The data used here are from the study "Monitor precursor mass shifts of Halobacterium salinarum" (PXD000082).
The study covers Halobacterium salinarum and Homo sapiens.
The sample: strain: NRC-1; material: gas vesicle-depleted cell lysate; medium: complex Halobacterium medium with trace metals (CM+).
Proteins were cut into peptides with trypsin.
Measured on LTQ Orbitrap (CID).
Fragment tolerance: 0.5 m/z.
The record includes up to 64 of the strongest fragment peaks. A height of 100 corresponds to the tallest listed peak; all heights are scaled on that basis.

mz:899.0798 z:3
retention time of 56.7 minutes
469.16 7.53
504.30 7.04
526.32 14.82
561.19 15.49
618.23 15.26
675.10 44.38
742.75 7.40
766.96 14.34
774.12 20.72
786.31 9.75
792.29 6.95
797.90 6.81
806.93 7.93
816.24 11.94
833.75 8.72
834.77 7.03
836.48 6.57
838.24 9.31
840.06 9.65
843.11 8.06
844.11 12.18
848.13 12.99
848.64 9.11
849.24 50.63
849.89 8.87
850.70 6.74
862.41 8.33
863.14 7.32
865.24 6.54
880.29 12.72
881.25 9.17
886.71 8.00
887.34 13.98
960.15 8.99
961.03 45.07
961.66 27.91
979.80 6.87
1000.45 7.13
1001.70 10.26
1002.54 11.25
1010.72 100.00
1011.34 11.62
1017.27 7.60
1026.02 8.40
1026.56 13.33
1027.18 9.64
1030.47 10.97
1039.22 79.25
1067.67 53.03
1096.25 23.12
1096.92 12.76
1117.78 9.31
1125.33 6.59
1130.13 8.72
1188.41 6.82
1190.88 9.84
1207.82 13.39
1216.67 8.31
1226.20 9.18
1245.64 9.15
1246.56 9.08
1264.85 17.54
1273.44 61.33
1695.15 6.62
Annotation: y5 504.30 | y6 +G 561.19 | y7 +G 618.23 | y8 +G 675.10 | y10 +IV 887.34 | y11 +I 1000.45 | b14++ 848.13 | b16++ +II 961.03 | b17++ +V 1010.72 | b18++ +G 1039.22 | b19++ +G 1067.67 | b20++ +G 1096.25 | b22++ +PS 1188.41 | b24++ +GL 1273.44 | b8-H2O 1017.27 | b18-H2O++ 1030.47
Peptide: QWTDEFLDDTETDVIIVGGGPSGLM
ID confidence: 90%
Error: -7.2 ppm; Intensity explained: 49%; Backbone bonds with an ion: 9 of 24; Protein match: Thiamine thiazole synthase (thi4, Q9HMC7); Protein positions: 21-45; Protein's organism: Halobacterium salinarum; Neutral mass: 2694.218 Da; Specificity: one end was not made by the enzyme; Residues whose order the peaks leave open: Q1-V14, P21-S22, G23-L24